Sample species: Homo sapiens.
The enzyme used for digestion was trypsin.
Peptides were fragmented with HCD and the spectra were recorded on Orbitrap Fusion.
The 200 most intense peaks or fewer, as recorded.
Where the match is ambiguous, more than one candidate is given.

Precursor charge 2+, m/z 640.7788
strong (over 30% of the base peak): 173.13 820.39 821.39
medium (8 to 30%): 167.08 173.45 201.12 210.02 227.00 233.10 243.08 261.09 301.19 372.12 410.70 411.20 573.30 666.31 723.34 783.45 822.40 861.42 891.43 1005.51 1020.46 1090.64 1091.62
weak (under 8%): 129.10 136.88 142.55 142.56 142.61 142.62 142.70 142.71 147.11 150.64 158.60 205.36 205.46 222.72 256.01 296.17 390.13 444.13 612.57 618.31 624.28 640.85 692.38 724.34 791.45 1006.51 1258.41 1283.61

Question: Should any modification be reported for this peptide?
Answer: Yes, the peptide bears a heavy SILAC label on R12.

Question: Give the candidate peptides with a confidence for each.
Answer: EMEAPGGPSEDR[+6.0201] (almost certain, 99%)

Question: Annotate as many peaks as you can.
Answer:
233.10,a2
243.08,b2-H2O
261.09,b2
296.17,y2
372.12,b3-H2O
390.13,b3
410.70,y8²⁺
411.20,y8²⁺ M+1
666.31,y6
723.34,y7
724.34,y7 M+1
820.39,y8
821.39,y8 M+1
822.40,y8 M+2
891.43,y9
1020.46,y10

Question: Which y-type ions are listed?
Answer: y2, y6, y7, y8, y9 and y10.